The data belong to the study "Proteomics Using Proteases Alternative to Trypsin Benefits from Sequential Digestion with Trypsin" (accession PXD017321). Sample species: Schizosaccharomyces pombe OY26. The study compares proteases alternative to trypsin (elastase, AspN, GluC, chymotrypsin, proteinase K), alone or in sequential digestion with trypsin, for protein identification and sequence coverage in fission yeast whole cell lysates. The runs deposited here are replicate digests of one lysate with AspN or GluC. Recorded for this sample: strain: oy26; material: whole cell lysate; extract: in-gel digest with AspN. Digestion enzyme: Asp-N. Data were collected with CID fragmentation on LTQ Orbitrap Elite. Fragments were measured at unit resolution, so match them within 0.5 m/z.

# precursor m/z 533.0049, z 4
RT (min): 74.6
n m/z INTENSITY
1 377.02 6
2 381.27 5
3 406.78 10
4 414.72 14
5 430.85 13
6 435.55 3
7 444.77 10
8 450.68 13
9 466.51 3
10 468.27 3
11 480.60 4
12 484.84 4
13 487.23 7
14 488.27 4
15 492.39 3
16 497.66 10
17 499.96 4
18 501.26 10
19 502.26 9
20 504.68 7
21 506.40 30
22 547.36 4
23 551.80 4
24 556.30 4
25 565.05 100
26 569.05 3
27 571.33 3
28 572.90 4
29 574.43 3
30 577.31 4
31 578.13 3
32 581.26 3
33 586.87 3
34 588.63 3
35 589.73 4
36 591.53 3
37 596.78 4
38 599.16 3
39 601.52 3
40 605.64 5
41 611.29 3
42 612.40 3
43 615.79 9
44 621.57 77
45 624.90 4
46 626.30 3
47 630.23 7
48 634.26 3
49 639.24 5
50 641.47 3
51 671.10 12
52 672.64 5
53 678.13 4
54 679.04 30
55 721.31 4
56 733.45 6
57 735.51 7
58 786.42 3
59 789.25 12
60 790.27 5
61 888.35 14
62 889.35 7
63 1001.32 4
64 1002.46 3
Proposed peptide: DEHPFYVLVETQGSNKEH - very likely, 90%
PTMs: none | Monoisotopic mass: 2127.9861 Da | Precursor error: +2.0 ppm | Matched intensity: 57% | Cleavages seen: 5 of 17 | Order not shown by the fragments: D1-F5, V9-E10, T11-H18
Assignments:
* 414.72 = y11 3+
* 444.77 = b7 2+
* 450.68 = y8 2+
* 501.26 = b8 2+
* 506.40 = y9-H2O 2+
* 565.05 = y10 2+
* 615.79 = b16 3+ or b10 2+
* 621.57 = y11 2+
* 626.30 = b5
* 671.10 = y12 2+ or y6
* 789.25 = b6
* 790.27 = b6 isotope
* 888.35 = b7
* 889.35 = b7 isotope
* 1001.32 = b8
* 1002.46 = b8 isotope